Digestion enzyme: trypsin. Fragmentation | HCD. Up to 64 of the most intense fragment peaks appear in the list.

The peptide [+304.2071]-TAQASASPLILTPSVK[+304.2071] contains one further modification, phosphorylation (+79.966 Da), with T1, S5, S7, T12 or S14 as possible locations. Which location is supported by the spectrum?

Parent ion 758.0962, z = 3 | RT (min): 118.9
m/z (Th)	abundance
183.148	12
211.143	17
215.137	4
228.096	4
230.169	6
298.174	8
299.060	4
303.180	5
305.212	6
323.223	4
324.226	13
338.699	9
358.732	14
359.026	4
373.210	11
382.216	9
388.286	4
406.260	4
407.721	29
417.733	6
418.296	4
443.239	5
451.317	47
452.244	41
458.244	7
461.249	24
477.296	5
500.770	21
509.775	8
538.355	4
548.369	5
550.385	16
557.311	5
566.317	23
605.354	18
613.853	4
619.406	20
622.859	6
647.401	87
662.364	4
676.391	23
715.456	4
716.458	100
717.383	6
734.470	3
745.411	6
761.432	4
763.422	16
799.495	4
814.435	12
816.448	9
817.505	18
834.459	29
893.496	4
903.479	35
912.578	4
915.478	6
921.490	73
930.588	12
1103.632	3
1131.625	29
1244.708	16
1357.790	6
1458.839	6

The site is S14: [+304.2071]-TAQASASPLILTPS[+79.9663]VK[+304.2071]. Supporting ion data: y4^2 at 407.721, y3 at 717.383 and y4 at 814.435. Fit: S14, not T12. The ions y4^2 at 407.721, b7 at 921.490 and b9 at 1131.625 fit S14 and not S7. S14, not S5, is consistent with y4^2 at 407.721, b7 at 921.490 and b9 at 1131.625.

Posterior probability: 0.99
Ions assigned: PL-CO internal = 183.15, PL internal = 211.14, LT internal = 215.14, SPL internal = 298.17, whole tag = 305.21, PLI internal = 324.23, y4-H3PO4^2 = 358.73, b1 = 406.26, y4^2 = 407.72, y1 = 451.32, y5^2 = 458.24, b2 = 477.30, PLILT internal = 538.36, y2 = 550.39, b3 = 605.35, y3-H3PO4 = 619.41, b4 = 676.39, y4-H3PO4 = 716.46, y3 = 717.38, b5-H2O = 745.41, b5 = 763.42, y4 = 814.44, b6-H2O = 816.45, y5-H3PO4 = 817.51, b6 = 834.46, a7 = 893.50, b7-H2O = 903.48, y5 = 915.48, b7 = 921.49, y6-H3PO4 = 930.59, a9 = 1103.63, b9 = 1131.63, b10 = 1244.71, b11 = 1357.79, b12 = 1458.84